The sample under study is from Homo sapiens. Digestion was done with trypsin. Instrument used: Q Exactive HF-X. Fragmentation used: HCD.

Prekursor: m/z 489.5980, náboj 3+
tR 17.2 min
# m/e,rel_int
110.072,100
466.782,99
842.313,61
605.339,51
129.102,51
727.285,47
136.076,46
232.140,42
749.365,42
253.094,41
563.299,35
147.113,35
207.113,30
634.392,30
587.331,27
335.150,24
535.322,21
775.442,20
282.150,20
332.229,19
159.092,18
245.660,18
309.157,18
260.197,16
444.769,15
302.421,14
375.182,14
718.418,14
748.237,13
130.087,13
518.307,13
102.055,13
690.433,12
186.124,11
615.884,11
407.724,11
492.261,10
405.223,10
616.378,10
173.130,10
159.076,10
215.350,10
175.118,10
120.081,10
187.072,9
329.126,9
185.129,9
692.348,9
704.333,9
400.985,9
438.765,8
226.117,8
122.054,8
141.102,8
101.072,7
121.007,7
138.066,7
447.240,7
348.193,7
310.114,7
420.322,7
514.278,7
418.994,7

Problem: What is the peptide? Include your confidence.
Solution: TRFISLGEAC[Carbamidomethyl]K[Carbamidomethyl]K (90%)

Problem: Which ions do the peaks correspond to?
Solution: y1 (147.113); y2 (332.229); y3 (492.261); y4 (563.299); y4++ (282.150); y5 (692.348); y6 (749.365); y6++ (375.182); b3 (405.223); b4 (518.307); b5 (605.339); b6 (718.418); b7 (775.442); y1-H2O (129.102); y1-NH3 (130.087); b5-H2O (587.331); a6 (690.433); FIS internal (348.193); imm. E (102.055); imm. F (120.081)